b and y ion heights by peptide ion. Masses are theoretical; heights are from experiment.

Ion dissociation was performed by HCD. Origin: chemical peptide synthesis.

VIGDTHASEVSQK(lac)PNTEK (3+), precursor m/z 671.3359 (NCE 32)
147.11;9% y1
213.16;24% b2
246.13;1% y4^2
270.18;4% b3
276.16;6% y2
294.65;6% y5^2
377.20;13% y3
385.21;1% b4
391.20;1% b8^2
394.71;2% y6^2
455.72;3% b9^2
458.74;1% y7^2
486.26;2% b5
491.25;11% y4
502.26;12% y8^2
505.25;1% b10^2
588.30;100% y5
623.31;6% b6
694.35;7% b7
695.35;1% y12^2
712.85;7% b13^2
763.88;7% y13^2
781.38;8% b8
788.41;26% y6
814.40;4% y14^2
818.40;2% b15^2
871.91;1% y15^2
900.42;32% y16^2
910.43;26% b9
916.47;7% y7
956.97;12% y17^2
1003.51;21% y8
1009.49;8% b10
1096.53;1% b11
1102.57;6% y9
1224.59;2% b12
1231.62;6% y10
1318.65;8% y11
1389.69;6% y12
1526.74;1% y13

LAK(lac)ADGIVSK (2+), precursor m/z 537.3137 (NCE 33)
147.11;9% y1
185.13;18% b2
234.14;38% y2
333.21;28% y3
385.24;33% b3
445.25;33% y8^2
446.30;3% y4
456.28;3% b4
480.77;11% y9^2
503.32;25% y5
571.31;1% b5
618.35;35% y6
628.33;6% b6
689.38;100% y7
741.41;3% b7
840.48;1% b8
889.50;71% y8
960.54;34% y9

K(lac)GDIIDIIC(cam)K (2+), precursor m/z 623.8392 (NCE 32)
147.11;27% y1
258.14;38% b2
324.67;1% y5^2
373.17;100% b3
437.76;1% y7^2
486.26;24% b4
599.34;20% b5
648.34;1% y5
714.37;17% b6
827.45;12% b7
874.51;1% y7
940.53;3% b8
989.53;1% y8
1046.56;26% y9

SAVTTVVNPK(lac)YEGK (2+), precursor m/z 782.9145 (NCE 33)
147.11;5% y1
159.08;35% b2
204.13;14% y2
258.14;31% b3
333.18;9% y3
359.19;13% b4
460.24;5% b5
496.24;30% y4
559.31;4% b6
696.36;10% y5
793.41;100% y6
907.45;55% y7
1006.52;74% y8
1105.59;30% y9
1206.64;29% y10
1307.68;26% y11

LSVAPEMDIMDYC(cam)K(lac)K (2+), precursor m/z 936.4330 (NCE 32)
147.11;29% y1
201.12;100% b2
300.19;40% b3
347.23;24% y2
371.23;9% b4
638.27;4% y9^2
843.39;7% b8
956.48;3% b9
1202.54;4% b11

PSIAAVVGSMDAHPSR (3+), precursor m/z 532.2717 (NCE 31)
175.12;100% y1
180.11;3% y3^2
185.09;54% b2
359.20;79% y3
369.21;20% b4
407.19;6% y7^2
440.25;15% b5
450.70;8% y8^2
479.21;36% y9^2
496.26;36% y4
528.75;21% y10^2
539.32;8% b6
567.30;38% y5
578.28;10% y11^2
613.80;12% y12^2
618.81;8% b13^2
638.39;4% b7
649.32;9% y13^2
682.33;11% y6
813.37;14% y7
900.40;7% y8
913.48;40% b10
957.42;54% y9
1056.49;21% y10
1155.56;5% y11
1226.59;3% y12
1297.63;1% y13

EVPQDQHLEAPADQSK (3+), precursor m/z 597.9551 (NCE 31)
147.11;36% y1
229.12;57% b2
234.14;25% y2
323.16;16% y6^2
358.68;8% y7^2
362.20;13% y3
423.20;12% y8^2
474.23;8% b8^2
479.75;3% y9^2
538.75;2% b9^2
548.27;11% y5
548.28;11% y10^2
569.26;30% b5
574.27;11% b10^2
612.30;4% y11^2
645.32;67% y6
669.82;32% y12^2
716.36;47% y7
733.85;28% y13^2
782.37;100% y14^2
845.40;24% y8
958.48;13% y9
1076.50;3% b9
1095.54;5% y10
1223.60;1% y11

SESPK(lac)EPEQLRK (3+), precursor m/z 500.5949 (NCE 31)
147.11;100% y1
208.65;1% y3^2
217.08;67% b2
304.11;4% b3
385.73;7% y6^2
416.30;3% y3
450.25;4% y7^2
544.36;8% y4
550.31;6% y8^2
598.84;58% y9^2
642.35;60% y10^2
673.40;5% y5
730.33;2% b6
770.45;48% y6
899.49;14% y7
1099.61;6% y8

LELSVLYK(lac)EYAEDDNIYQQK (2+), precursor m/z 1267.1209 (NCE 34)
147.11;10% y1
243.13;100% b2
275.17;22% y2
356.22;28% b3
403.23;18% y3
443.25;24% b4
542.32;14% b5
566.29;57% y4
679.38;14% y5
793.42;19% y6
908.45;11% y7
1023.47;11% y8
1223.55;11% y10
1386.62;13% y11

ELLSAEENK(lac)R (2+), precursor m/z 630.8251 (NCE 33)
175.12;16% y1
243.13;39% b2
356.22;3% b3
374.19;1% y5^2
375.24;3% y2
409.70;2% y6^2
443.25;1% b4
453.22;1% y7^2
489.28;12% y3
509.76;2% y8^2
514.29;1% b5
618.32;23% y4
747.36;40% y5
818.40;43% y6
905.43;100% y7
1018.52;40% y8
1131.60;1% y9

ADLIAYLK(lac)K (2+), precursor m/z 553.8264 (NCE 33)
147.11;9% y1
187.07;16% b2
300.16;71% b3
347.23;57% y2
413.24;7% b4
460.31;28% y3
484.28;2% b5
623.38;37% y4
647.34;1% b6
694.41;100% y5
807.50;39% y6
920.58;9% y7
1035.61;3% y8

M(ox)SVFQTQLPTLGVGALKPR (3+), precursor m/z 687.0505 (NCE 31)
175.12;32% y1
235.07;69% b2
257.18;4% y4^2
272.17;19% y2
292.70;1% y5^2
321.21;7% y6^2
334.14;72% b3
370.74;6% y7^2
400.27;2% y3
455.80;9% y9^2
481.21;13% b4
506.32;10% y10^2
513.35;13% y4
554.85;34% y11^2
584.39;6% y5
609.27;9% b5
611.39;20% y12^2
641.41;36% y6
675.42;2% y13^2
710.32;4% b6
725.94;12% y14^2
740.48;11% y7
789.97;3% y15^2
797.50;62% y8
838.38;8% b7
863.50;12% y16^2
910.58;12% y9
913.04;1% y17^2
951.46;9% b8
1011.63;8% y10
1108.68;100% y11
1149.56;1% b10
1221.77;9% y12
1349.83;1% y13

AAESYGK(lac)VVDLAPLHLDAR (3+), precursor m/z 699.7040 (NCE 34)
143.08;46% b2
175.12;39% y1
246.16;57% y2
272.12;10% b3
306.17;13% y5^2
359.16;9% b4
411.24;32% y7^2
446.75;13% y8^2
610.34;12% y11^2
611.33;16% y5
724.41;6% y6
821.46;100% y7
892.50;38% y8
1005.58;28% y9
1120.61;43% y10
1219.68;42% y11
1318.75;16% y12